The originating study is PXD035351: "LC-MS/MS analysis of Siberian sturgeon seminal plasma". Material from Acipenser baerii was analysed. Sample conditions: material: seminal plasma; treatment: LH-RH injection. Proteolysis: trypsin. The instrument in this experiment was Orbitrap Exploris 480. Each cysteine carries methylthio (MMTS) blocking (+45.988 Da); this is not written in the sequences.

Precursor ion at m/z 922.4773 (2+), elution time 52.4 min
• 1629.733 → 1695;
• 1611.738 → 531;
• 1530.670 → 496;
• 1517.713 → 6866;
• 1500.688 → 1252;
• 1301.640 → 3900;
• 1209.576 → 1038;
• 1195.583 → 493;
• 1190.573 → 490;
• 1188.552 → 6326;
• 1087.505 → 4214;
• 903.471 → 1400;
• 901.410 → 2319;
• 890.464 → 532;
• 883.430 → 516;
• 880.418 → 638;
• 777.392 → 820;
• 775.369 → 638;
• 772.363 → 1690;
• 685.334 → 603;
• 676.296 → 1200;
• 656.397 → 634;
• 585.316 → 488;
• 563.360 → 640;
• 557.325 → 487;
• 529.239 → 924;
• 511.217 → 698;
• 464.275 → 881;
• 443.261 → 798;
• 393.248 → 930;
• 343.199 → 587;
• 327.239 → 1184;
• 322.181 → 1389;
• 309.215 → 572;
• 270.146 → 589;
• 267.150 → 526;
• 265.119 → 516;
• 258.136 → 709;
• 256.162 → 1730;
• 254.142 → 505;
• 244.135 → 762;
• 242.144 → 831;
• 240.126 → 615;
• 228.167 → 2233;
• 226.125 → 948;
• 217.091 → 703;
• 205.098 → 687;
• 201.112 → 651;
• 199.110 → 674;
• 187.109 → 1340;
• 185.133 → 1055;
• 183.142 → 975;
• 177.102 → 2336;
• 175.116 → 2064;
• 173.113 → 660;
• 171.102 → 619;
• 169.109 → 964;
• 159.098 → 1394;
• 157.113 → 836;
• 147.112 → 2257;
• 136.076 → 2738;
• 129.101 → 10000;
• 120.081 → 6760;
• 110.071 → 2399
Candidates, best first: {"VKVSELTSVESSFEFR": "very strong"}
Molecular formula: C82H130N20O28
Precursor error: +2.0 ppm
Matched intensity: 41%
Bonds covered: 8 of 15
Neutral mass: 1842.940 Da
Order not shown by the fragments: V1-V3, S4-E5, S8-V9, S12-F15
Fragment matches:
• 1629.733 → 1695 = ?;
• 1611.738 → 531 = ?;
• 1530.670 → 496 = ?;
• 1517.713 → 6866 = y13;
• 1500.688 → 1252 = y13-NH3;
• 1301.640 → 3900 = y11;
• 1209.576 → 1038 = ?;
• 1195.583 → 493 = ?;
• 1190.573 → 490 = ?;
• 1188.552 → 6326 = y10;
• 1087.505 → 4214 = y9;
• 903.471 → 1400 = ?;
• 901.410 → 2319 = y7;
• 890.464 → 532 = ?;
• 883.430 → 516 = ?;
• 880.418 → 638 = ?;
• 777.392 → 820 = ?;
• 775.369 → 638 = ?;
• 772.363 → 1690 = y6;
• 685.334 → 603 = y5;
• 676.296 → 1200 = ?;
• 656.397 → 634 = b6;
• 585.316 → 488 = ?;
• 563.360 → 640 = ?;
• 557.325 → 487 = ?;
• 529.239 → 924 = ?;
• 511.217 → 698 = internal SFEF;
• 464.275 → 881 = ?;
• 443.261 → 798 = ?;
• 393.248 → 930 = ?;
• 343.199 → 587 = ?;
• 327.239 → 1184 = b3;
• 322.181 → 1389 = ?;
• 309.215 → 572 = ?;
• 270.146 → 589 = ?;
• 267.150 → 526 = ?;
• 265.119 → 516 = ?;
• 258.136 → 709 = ?;
• 256.162 → 1730 = ?;
• 254.142 → 505 = ?;
• 244.135 → 762 = ?;
• 242.144 → 831 = ?;
• 240.126 → 615 = ?;
• 228.167 → 2233 = ?;
• 226.125 → 948 = ?;
• 217.091 → 703 = ?;
• 205.098 → 687 = ?;
• 201.112 → 651 = ?;
• 199.110 → 674 = ?;
• 187.109 → 1340 = internal VS;
• 185.133 → 1055 = ?;
• 183.142 → 975 = ?;
• 177.102 → 2336 = ?;
• 175.116 → 2064 = y1;
• 173.113 → 660 = ?;
• 171.102 → 619 = ?;
• 169.109 → 964 = ?;
• 159.098 → 1394 = ?;
• 157.113 → 836 = ?;
• 147.112 → 2257 = ?;
• 136.076 → 2738 = ?;
• 129.101 → 10000 = ?;
• 120.081 → 6760 = imm F;
• 110.071 → 2399 = ?